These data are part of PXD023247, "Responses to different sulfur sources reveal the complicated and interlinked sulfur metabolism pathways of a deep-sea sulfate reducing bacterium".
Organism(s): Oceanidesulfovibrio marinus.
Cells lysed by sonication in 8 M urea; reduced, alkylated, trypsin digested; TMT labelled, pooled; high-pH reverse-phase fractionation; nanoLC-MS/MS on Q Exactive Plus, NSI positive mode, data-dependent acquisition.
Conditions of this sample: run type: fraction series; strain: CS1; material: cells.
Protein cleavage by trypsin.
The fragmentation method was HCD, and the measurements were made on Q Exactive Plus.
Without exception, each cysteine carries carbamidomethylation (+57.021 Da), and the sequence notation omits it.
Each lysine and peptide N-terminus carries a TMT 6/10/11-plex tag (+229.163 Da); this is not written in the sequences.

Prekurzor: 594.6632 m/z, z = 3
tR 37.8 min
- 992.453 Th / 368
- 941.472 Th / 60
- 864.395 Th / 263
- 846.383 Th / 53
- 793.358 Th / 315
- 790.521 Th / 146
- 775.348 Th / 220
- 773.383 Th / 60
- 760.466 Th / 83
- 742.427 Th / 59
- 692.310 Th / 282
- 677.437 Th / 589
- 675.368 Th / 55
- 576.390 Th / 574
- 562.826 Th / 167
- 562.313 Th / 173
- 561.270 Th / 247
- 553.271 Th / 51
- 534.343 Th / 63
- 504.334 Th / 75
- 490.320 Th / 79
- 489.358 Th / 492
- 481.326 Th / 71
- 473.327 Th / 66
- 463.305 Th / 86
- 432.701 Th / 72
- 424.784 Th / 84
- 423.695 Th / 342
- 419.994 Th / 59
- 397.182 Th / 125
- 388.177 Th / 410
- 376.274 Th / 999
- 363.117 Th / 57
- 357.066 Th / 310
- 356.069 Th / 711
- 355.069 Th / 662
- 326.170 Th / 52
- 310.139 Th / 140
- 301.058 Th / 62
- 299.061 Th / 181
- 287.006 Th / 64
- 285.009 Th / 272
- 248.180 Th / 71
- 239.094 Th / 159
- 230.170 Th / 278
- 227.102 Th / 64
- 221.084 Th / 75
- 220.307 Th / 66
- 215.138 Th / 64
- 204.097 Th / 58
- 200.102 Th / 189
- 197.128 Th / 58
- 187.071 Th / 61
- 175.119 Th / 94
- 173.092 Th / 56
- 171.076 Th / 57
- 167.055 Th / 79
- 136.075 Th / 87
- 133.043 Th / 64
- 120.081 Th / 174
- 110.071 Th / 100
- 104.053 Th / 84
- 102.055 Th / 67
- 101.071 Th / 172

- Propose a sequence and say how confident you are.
  DTDMTAQLTSIK
Estimated probability: 99%

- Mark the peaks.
  101.07 imm. Q, 104.05 imm. M, 173.09 int(TA), 197.13 int(LT-H2O), 200.10 int(AQ), 215.14 int(LT), 230.17 tag ion, 376.27 y1, 489.36 y2, 561.27 b3, 576.39 y3, 677.44 y4, 692.31 b4, 775.35 b5-H2O, 790.52 y5, 793.36 b5, 846.38 b6-H2O, 864.40 b6, 992.45 b7

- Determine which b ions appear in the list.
  b3, b4, b5, b6 and b7.

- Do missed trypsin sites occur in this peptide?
  Missed cleavages: none.

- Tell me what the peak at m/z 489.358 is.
  The ion observed at m/z 489.358 is y2. It represents the last 2 residues (IK), charge 1+.

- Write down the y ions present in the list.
  y1, y2, y3, y4 and y5.